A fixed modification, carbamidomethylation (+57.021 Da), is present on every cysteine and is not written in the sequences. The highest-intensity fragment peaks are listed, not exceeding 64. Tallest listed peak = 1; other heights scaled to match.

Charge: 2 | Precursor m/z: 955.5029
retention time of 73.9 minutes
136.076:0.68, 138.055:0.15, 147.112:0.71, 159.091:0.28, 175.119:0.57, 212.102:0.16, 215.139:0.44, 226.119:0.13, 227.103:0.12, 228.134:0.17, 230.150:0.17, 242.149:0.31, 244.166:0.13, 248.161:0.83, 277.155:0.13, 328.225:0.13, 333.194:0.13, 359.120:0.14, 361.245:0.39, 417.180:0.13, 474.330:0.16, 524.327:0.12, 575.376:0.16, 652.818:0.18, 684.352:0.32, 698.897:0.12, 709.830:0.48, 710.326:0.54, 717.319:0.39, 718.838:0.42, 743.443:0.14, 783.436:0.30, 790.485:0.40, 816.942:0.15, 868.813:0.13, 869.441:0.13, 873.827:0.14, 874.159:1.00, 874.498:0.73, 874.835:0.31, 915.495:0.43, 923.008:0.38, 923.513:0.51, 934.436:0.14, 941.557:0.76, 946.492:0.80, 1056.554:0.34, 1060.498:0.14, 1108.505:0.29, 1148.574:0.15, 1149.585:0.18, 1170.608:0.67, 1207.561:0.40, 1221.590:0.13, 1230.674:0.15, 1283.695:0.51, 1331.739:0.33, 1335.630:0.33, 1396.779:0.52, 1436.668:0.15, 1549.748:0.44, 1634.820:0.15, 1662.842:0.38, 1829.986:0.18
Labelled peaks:
y2	248.161
prec-H2O++	946.492
y1	147.112
b13-NH3++	710.326
b13-H2O++	709.830
b14	1549.748
b13++	718.838
b11	1207.561
y3	361.245
b15	1662.842
b12	1335.630
b10	1108.505
y2-H2O	230.150
y4	474.330
y5	575.376
b13	1436.668
b8	934.436
internal-TLL	328.225
Likeliest peptide: SEEFGRDLSSVQTLLTK (prob. 90%)
Formula: C82H136N22O30
Error: +6.3 ppm
Intensity explained: 33%
Cleavages seen: 8 of 16
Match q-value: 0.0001
Order taken from the database: S1-L8

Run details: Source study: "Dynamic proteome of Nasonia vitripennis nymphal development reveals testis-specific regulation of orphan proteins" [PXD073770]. This one is from Nasonia vitripennis. For digestion, trypsin was used. Data acquired on Q Exactive HF.